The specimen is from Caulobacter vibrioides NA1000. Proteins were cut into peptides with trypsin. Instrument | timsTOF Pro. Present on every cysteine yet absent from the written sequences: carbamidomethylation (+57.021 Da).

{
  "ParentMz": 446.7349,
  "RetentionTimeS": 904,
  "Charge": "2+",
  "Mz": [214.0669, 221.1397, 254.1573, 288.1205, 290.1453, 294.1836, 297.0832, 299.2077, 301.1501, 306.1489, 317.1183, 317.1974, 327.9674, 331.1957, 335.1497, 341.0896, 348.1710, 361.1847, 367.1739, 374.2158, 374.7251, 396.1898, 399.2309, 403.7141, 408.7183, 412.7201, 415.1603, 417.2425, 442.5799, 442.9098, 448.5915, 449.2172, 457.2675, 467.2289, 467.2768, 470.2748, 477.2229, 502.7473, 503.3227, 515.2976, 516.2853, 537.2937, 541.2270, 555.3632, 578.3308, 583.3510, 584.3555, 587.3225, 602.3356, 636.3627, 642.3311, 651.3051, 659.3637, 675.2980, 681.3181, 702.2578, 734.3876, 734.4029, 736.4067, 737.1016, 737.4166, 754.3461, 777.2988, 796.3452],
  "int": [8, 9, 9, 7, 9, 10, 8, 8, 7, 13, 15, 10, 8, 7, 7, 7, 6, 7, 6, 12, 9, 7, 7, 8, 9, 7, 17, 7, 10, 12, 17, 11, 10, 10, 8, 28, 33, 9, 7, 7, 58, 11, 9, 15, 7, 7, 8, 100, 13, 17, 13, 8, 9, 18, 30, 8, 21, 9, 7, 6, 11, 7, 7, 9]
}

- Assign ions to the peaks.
  * 374.2158 = y3
* 516.2853 = y5
* 587.3225 = y6
* 734.3876 = y7
* 306.1489 = b3
* 361.1847 = internal AFAA

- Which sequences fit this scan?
  SAFAAAQAR
ID confidence: 95%

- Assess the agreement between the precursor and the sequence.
  Calc. m/z 446.7354, error -1.1 ppm.

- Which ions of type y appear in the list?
  y3, y5, y6 and y7.